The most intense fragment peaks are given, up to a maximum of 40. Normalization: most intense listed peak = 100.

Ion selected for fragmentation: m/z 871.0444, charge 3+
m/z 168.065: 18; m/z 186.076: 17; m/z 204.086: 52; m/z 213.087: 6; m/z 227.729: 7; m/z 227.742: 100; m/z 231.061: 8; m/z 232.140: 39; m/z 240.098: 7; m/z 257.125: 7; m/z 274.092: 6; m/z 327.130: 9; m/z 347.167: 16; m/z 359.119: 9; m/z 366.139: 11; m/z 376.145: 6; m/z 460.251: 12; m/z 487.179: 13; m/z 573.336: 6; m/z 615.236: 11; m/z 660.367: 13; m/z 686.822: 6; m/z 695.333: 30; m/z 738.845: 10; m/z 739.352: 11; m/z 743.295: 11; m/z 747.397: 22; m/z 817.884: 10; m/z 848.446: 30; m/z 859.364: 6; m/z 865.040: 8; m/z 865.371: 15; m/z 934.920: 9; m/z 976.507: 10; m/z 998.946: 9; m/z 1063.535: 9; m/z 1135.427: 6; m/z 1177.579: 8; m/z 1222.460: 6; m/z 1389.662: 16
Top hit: DDQQQGASM(+15.99)GTSPDNSQTSSLIDGR (99%)
PTMs: oxidation on M9
Chemical formula: C100H163N33O47S
Precursor error: +0.5 ppm
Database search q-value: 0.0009
Measured neutral mass: 2610.111 Da
Order not shown by the fragments: G6-A7, S8-M9, G10-T11, P13-D14, G24-R25
Peak assignments: y2 = 232.140 | y3 = 347.167 | y4 = 460.251 | y5 = 573.336 | y6 = 660.367 | y7 = 747.397 | y8 = 848.446 | y9 = 976.507 | y10 = 1063.535 | y11 = 1177.579 | y13 = 1389.662 | y13++ = 695.333 | y14++ = 738.845 | y16++ = 817.884 | y18++ = 934.920 | y20++ = 998.946 | b2 = 231.061 | b3 = 359.119 | b4 = 487.179 | b5 = 615.236 | b7 = 743.295 | b11 = 1135.427 | b12 = 1222.460 | y13-NH3++ = 686.822 | parent-H2O+++ = 865.040 | parent-NH3+++ = 865.371 | internal-PD = 213.087 | internal-QQ = 257.125 | internal-PDN = 327.130 | y14++ isotope = 739.352

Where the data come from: The peptides result from digestion with trypsin. The peptide ions were fragmented by HCD.